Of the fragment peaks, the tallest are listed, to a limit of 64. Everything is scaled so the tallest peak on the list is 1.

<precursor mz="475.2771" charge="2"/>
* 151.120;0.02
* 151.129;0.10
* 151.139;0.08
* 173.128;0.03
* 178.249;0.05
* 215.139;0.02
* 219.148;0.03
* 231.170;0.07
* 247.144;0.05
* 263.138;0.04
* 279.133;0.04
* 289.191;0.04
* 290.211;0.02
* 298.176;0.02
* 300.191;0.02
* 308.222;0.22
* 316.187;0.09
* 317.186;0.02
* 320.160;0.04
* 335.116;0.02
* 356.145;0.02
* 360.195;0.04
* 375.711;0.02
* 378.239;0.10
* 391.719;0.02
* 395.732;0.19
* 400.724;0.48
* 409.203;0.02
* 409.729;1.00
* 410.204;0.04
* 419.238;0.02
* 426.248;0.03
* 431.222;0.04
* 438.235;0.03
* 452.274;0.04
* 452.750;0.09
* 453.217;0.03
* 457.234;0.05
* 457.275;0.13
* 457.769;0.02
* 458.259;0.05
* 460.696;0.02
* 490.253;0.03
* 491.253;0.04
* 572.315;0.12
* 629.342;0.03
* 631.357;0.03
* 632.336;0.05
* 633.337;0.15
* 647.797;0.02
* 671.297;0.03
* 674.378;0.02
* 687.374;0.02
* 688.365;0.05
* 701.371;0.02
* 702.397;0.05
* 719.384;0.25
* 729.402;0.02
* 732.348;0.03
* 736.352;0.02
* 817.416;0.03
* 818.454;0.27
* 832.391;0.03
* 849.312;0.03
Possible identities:
1. SRAASVFVL [0.90]
Molecular formula: C43H72N12O12
Theoretical neutral mass: 948.5393 Da
Error: +0.4 ppm
Explained intensity: 50%
Cleavages seen: 3 of 8
Species: Homo sapiens
Stretches of unproven order: S1-V6
Matched peaks: y2 at 231.170 | y3 at 378.239 | b6 at 572.315 | b7 at 719.384 | b7(2+) at 360.195 | b8 at 818.454 | b8(2+) at 409.729 | b7-18 at 701.371 | b8-18(2+) at 400.724 | int. VF-28 at 219.148 | int. VF at 247.144

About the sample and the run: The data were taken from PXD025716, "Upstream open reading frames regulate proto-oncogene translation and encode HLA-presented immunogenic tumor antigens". Sample species: Homo sapiens. Sample conditions: material: CD34-enriched hematopoietic progenitor cells from mobilized blood; clinical group: benign (no hematological malignancy); extract: HLA class I peptides (W6/32 immunoaffinity); method: nano-LC-MS/MS, Orbitrap Fusion Lumos, CID, positive. Which protease was used? None; the peptides were measured undigested. The method of fragmentation was CID.